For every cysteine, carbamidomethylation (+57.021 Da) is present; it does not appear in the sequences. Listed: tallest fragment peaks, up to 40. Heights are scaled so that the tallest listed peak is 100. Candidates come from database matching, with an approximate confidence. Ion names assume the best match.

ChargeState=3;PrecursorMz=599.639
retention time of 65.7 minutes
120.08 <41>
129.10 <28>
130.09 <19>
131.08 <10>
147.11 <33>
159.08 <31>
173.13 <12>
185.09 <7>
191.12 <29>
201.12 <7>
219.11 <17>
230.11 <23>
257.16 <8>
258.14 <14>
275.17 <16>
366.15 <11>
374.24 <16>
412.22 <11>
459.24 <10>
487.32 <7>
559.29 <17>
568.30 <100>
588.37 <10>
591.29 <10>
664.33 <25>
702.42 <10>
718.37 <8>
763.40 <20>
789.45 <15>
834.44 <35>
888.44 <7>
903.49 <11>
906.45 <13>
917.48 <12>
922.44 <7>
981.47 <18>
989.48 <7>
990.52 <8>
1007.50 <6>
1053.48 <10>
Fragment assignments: y1 +K = 147.11, y2 +Q = 275.17, y3 +V = 374.24, y4 +L = 487.32, y5 +T = 588.37, y6 +N = 702.42, y7 +S = 789.45, y8 +N = 903.49, y9 +S = 990.52, b2 +TG = 159.08, b3 +A = 230.11, y1-18 = 129.10, y1-17 = 130.09, y2-18 = 257.16, y2-17 = 258.14, b6-18 = 559.29, a2 = 131.08, int SI-28 = 173.13, int AF-28 = 191.12, int SI = 201.12, int AF = 219.11, immonium F = 120.08
Best match: TGAFSIETSNSNTLVQK - very high
Calculated mass: 1795.8952 Da | Intensity explained: 54% | Bonds covered: 11 of 16 | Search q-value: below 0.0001 | From protein: TD and POZ domain-containing protein 5-like (LOC113494595, A0A7E5VKI1) | Species: Trichoplusia ni | Residues the ladder does not order: T1-G2, F4-T8

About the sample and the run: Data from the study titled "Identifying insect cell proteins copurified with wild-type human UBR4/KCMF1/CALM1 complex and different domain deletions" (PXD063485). The biological source of the sample is Trichoplusia ni. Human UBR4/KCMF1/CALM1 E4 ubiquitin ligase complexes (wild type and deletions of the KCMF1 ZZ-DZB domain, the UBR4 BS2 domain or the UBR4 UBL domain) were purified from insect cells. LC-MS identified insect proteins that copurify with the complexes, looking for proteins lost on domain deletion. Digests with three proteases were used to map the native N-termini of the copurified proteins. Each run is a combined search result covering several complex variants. Recorded for this sample: strain: High Five cells; material: purified recombinant human UBR4/KCMF1/CALM1 complex with copurified insect proteins; extract: HisTrap affinity and size-exclusion purification. Protease for the digest: trypsin. MS2 spectra: HCD, acquired on Orbitrap Exploris 480.